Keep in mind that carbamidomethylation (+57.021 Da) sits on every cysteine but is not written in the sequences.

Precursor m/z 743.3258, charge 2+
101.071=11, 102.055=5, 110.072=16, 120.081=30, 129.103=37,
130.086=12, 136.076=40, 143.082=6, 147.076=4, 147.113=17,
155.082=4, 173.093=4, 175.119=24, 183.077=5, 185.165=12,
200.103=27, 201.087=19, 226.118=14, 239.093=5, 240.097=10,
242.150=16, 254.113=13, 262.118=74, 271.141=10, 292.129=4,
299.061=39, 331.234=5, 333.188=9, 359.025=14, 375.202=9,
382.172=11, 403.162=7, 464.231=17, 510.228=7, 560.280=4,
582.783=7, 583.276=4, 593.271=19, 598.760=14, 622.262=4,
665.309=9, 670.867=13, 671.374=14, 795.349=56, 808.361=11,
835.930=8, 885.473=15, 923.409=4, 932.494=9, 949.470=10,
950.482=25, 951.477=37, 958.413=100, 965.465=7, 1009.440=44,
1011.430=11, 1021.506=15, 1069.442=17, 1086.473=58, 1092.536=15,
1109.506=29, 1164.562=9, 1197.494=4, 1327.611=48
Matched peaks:
101.071 imm. Q
102.055 a1
136.076 imm. Y
173.093 a2
175.119 y1
183.077 b2-H2O
201.087 b2
254.113 b3-H2O
271.141 internal-AAQ
333.188 y3
382.172 b4-H2O
464.231 y4
510.228 b5-H2O
593.271 y5
598.760 y10-H2O²⁺
795.349 y7
958.413 y8
1069.442 y9-NH3
1086.473 y9
1197.494 y10-NH3
Hits:
1. EAAQQYMAEMSAR - confident
Chemical formula: C60H96N18O22S2; Calculated mass: 1484.6388 Da; Precursor mass error: -1.2 ppm; Intensity explained: 38%; Backbone bonds with an ion: 8 of 12; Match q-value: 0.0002; Stretches of unproven order: E1-A2, A3-Q4, M7-A8, S11-A12

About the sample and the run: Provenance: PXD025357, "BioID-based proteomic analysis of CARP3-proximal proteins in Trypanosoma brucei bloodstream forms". The sample was prepared from Trypanosoma brucei. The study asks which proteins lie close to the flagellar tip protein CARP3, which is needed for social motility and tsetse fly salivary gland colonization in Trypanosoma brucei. Recorded for this sample: material: cells; time: bloodstream form. Proteolytic enzyme: trypsin. The peptides were measured on Q Exactive. Note that fragments of known charge are reported as if singly charged.